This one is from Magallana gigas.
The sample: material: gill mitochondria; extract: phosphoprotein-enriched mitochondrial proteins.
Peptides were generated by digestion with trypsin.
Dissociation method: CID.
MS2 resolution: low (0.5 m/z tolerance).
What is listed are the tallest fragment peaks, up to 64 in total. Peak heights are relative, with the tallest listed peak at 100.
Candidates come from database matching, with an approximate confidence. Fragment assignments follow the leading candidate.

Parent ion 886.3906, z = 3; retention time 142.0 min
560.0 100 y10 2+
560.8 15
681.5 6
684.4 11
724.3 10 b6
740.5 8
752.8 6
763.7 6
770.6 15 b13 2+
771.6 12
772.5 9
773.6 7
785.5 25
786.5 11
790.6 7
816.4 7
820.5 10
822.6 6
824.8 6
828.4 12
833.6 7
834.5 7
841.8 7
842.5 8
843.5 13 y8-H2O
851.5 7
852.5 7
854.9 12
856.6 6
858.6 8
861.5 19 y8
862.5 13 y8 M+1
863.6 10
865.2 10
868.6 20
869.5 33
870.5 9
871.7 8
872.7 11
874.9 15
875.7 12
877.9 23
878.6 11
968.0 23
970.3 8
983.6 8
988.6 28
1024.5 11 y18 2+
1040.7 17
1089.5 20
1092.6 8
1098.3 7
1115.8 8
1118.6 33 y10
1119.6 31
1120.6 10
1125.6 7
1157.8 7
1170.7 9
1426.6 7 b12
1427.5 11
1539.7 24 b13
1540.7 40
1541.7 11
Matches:
  ALFDYNPEDDDMIPC[+57.0215]PQAGVSFR	90%
Elemental formula: C116H169N29O39S2
Calculated mass: 2656.1574 Da
Precursor error: -2.8 ppm
Explained intensity: 27%
Cleavages seen: 5 of 22
Measured neutral mass: 2656.150 Da